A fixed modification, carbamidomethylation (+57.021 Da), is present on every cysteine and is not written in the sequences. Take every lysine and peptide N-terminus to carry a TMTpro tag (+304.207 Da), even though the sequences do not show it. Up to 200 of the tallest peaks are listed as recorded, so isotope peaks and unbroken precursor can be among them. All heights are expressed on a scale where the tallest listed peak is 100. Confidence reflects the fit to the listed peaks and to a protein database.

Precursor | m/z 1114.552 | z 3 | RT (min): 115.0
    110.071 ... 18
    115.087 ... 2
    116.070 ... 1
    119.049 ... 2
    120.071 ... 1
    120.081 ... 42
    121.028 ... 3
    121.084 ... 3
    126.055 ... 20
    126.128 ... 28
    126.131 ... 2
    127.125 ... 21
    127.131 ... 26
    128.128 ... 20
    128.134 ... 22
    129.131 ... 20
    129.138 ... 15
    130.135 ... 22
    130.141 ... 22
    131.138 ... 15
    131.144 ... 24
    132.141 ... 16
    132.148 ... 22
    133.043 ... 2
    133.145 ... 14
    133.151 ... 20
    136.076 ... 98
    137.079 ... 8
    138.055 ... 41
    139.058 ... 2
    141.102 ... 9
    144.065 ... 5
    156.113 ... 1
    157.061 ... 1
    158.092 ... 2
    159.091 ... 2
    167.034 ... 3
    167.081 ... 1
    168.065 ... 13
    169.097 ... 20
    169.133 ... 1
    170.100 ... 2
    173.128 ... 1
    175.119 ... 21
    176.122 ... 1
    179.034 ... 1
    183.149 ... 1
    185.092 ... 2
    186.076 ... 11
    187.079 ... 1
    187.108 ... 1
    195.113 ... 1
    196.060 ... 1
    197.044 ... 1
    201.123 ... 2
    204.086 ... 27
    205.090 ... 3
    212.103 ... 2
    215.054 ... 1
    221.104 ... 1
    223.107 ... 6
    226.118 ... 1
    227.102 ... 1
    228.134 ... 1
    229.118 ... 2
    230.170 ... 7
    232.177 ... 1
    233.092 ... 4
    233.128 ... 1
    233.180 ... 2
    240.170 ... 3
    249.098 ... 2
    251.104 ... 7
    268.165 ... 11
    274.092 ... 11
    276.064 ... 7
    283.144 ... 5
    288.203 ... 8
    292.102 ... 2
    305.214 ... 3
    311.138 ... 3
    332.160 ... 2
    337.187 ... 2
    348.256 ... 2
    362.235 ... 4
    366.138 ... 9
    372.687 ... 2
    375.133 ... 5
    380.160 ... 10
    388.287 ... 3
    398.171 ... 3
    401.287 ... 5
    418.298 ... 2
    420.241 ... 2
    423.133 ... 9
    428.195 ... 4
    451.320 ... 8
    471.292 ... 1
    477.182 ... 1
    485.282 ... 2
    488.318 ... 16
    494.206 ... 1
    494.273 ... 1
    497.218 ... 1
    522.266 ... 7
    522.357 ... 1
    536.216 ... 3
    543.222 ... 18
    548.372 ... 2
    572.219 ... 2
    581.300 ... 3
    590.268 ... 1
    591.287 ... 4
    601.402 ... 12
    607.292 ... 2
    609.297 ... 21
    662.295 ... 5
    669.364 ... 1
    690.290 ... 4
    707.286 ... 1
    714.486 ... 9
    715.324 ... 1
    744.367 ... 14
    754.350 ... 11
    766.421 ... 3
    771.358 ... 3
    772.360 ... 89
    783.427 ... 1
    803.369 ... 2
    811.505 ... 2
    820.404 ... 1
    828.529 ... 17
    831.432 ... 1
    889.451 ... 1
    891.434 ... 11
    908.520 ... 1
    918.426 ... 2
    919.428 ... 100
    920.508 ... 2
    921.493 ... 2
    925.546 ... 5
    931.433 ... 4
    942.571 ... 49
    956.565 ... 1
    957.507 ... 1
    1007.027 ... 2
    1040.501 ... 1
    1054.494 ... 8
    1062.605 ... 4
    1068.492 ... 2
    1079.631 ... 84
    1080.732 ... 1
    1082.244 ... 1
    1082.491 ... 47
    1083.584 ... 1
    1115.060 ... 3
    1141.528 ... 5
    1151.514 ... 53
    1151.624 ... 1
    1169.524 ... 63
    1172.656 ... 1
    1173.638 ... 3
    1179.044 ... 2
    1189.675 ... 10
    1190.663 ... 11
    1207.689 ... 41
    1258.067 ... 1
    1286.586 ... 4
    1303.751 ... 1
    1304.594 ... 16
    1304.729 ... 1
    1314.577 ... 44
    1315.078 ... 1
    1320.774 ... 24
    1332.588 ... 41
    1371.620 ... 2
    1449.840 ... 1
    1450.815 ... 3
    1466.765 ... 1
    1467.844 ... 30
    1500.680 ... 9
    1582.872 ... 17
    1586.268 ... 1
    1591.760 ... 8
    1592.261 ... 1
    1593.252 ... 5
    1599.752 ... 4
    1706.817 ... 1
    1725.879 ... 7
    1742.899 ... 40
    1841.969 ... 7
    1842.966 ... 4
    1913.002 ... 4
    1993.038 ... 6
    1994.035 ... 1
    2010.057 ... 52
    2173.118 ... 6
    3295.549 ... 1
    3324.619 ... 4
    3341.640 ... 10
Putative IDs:
1. GCSYFYSYPAVCDFLQHNNLLSILR: very high, 99%
Chemical formula: C146[13C]7H226N36[15N]2O42S2
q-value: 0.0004
Measured neutral mass: 3340.634 Da
Order taken from the database: none
Identified fragments:
  919.428 b5
  136.076 imm Y
  772.360 b4
  1079.631 y9
  1169.524 b7
  1151.514 b7-18
  2010.057 y17
  942.571 y8
  1082.491 b6
  1314.577 b19^2+
  120.081 imm F
  1332.588 b8
  1207.689 y10
  1742.899 y14
  1467.844 y12
  126.128 tag reporter
  127.131 tag reporter
  1320.774 y11
  131.144 tag reporter
  130.141 tag reporter
  132.148 tag reporter
  128.134 tag reporter
  130.135 tag reporter
  609.297 b3
  175.119 y1
  127.125 tag reporter
  133.151 tag reporter
  169.097 internal PA
  129.131 tag reporter
  128.128 tag reporter
  543.222 internal PAVCD
  110.071 imm H
  828.529 y7
  1582.872 y13
  488.318 y4
  132.141 tag reporter
  1304.594 a8
  129.138 tag reporter
  131.138 tag reporter
  744.367 a4
  133.145 tag reporter
  601.402 y5
  891.434 a5
  754.350 b4-18
  1190.663 y10-17
  268.165 internal PAV
  1189.675 y10-18
  380.160 internal SYF-18
  3341.640 prec
  423.133 internal CDF
  1500.680 b10
  141.102 internal PA-28
  714.486 y6
  137.079 imm Y M+1
  288.203 y2
  1054.494 a6
  1725.879 y14-17
  276.064 internal CD
  251.104 internal SY
  522.266 b2
  1841.969 y15
  2173.118 y18
  223.107 internal SY-28
  1993.038 y17-17
  1141.528 a7
  375.133 internal VCD
  401.287 y3
  283.144 internal YF-28
  925.546 y8-17
  591.287 b3-18
  1062.605 y9-17
  1913.002 y16
  233.092 internal SY-18
  690.290 internal PAVCDF
  1599.752 b11
  362.235 b1
  428.195 internal PAVC
  1842.966 y15 M+1
  305.214 whole tag
  1450.815 y12-17
  536.216 internal CDFL
  311.138 internal YF
  398.171 internal SYF
  121.084 imm F M+1
  581.300 a3
  811.505 y7-17
  332.160 internal YPA
  133.043 imm C(cam)
  201.123 internal LS
  170.100 internal PA M+1
  158.092 y1-17
  921.493 y15^2+
  126.131 tag reporter
  1315.078 b19^2+ M+1
  228.134 internal NL
  1449.840 y12-18
  176.122 y1 M+1
  1303.751 y11-17
  1994.035 y17-17 M+1
  471.292 y4-17
  494.273 a2
  783.427 y13-17^2+
  173.128 internal LS-28

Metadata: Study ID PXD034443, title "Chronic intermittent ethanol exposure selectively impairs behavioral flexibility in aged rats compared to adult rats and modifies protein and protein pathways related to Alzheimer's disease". Species of origin: Rattus norvegicus. The sample: material: hippocampus; time: aged (70 weeks old at start); extract: phosphopeptide enrichment; tmt mix: ethanol gavage and water gavage rats; fraction: 4. Proteins were digested with trypsin. Mass spectrometer used: Q Exactive HF.